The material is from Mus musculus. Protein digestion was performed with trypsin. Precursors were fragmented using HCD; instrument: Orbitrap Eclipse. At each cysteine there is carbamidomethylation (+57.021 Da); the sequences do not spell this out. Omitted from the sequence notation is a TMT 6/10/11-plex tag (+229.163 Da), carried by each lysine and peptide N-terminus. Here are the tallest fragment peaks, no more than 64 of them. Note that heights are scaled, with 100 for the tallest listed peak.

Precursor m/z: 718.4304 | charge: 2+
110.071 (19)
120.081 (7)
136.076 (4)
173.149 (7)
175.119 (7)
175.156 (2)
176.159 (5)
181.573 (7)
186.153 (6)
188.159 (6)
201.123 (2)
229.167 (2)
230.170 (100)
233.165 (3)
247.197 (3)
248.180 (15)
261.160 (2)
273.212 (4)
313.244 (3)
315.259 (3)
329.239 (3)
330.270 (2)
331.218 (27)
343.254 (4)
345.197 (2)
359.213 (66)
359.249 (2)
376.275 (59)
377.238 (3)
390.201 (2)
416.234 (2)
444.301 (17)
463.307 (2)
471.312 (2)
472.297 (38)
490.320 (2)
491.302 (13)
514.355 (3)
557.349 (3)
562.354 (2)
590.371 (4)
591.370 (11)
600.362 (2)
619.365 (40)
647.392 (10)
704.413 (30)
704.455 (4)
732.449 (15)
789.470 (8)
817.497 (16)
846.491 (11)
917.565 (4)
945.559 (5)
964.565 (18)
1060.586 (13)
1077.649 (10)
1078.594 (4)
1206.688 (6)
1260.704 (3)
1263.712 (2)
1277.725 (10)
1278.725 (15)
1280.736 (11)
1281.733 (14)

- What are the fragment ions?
  immonium F 120.08
whole tag 230.17
int IF-CO 233.17
int IF 261.16
a1 331.22
b1 359.21
y1-NH3 359.25
y1 376.28
a2 444.30
b2 472.30
y2 491.30
y3 590.37
a3 591.37
b3 619.37
y4 647.39
y5 704.41
a4 704.46
b4 732.45
b5 789.47
y6 817.50
b6 846.49
a7 917.57
b7 945.56
y7 964.57
b8 1060.59
y8 1077.65

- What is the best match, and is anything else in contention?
  - Q(deam)IFLGGVDK [very high]

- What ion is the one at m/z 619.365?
  The m/z 619.365 peak is b3, meaning the first 3 residues (QIF), charge 1+.